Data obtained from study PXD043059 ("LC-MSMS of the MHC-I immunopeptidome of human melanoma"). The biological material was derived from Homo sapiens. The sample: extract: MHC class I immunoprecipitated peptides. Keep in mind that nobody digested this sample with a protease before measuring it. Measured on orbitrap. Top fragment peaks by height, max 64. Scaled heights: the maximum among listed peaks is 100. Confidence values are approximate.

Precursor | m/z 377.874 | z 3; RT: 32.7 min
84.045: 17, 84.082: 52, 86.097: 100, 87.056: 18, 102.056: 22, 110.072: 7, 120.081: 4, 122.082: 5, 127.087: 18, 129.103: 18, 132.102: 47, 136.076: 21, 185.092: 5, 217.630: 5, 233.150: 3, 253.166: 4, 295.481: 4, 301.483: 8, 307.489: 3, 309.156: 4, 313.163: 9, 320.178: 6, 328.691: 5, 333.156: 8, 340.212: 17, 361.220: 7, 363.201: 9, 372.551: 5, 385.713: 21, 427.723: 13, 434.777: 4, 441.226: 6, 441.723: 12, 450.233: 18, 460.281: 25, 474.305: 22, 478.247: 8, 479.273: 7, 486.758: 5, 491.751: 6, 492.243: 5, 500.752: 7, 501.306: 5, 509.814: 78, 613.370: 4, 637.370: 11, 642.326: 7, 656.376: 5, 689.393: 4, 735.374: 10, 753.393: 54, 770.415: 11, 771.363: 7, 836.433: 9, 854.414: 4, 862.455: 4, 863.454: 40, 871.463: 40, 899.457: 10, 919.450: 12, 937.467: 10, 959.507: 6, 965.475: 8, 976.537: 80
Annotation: 84.045 = imm(E-H2O) | 84.082 = imm(K-NH3) | 86.097 = imm(L/I) | 87.056 = imm(N) | 102.056 = imm(E) | 132.102 = y1 | 233.150 = y2 | 320.178 = b5-NH3++ | 328.691 = b5++ | 385.713 = b6++ | 441.226 = b7-H2O++ | 441.723 = b7-NH3++ | 450.233 = b7++ | 491.751 = b8-H2O++ | 492.243 = b8-NH3++ | 500.752 = b8++ | 656.376 = b5 | 753.393 = b6-NH3 | 770.415 = b6 | 871.463 = a7 | 899.457 = b7
Candidates:
#1 KLREENETL (0.95)
Elemental formula: C47H82N14O18; Matched intensity: 46%; Bond coverage: 4 of 8; Organism: Homo sapiens; Measured neutral mass: 1130.600 Da